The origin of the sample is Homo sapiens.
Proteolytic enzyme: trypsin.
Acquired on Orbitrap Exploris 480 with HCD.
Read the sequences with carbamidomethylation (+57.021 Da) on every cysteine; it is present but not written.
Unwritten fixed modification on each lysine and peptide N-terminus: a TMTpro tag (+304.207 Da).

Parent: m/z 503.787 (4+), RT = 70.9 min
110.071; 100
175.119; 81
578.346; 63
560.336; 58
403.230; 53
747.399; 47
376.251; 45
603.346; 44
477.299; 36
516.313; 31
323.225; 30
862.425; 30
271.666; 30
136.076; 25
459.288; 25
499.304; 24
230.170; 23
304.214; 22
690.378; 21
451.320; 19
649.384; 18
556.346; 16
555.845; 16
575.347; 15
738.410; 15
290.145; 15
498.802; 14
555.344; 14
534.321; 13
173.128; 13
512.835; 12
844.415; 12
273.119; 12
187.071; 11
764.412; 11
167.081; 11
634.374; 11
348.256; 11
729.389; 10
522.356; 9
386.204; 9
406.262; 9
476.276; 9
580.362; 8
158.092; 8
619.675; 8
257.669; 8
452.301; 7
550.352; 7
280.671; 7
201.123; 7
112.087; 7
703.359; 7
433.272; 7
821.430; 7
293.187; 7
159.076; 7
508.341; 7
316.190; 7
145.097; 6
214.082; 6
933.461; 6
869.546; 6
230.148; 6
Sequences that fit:
#1 TIDEELERDKR [good]
Modified residues: only the fixed ones | Theoretical neutral mass: 2011.1195 Da | Matched intensity: 15% | Cleavages seen: 5 of 10 | Protein: Thioredoxin-related transmembrane protein 2 (TMX2, Q9Y320) | Position in protein: 145-155 | Taxon: Homo sapiens
Annotation:
Imm-R-NH3: 112.087
y1-NH3: 158.092
y1: 175.119
y2 2+: 304.214
b1: 406.262
b3: 634.374
b9 2+: 703.359
y9 2+: 747.399
Another precursor seems to contribute: ATTADGSSILDR (3+, m/z 504.27): y2 290.145, y3 403.230, b2 477.299, y4 516.313, b3 578.346, y5 603.346, b4 649.384, y6 690.378, b5 764.412, b6 821.430, y8 862.425, y9 933.461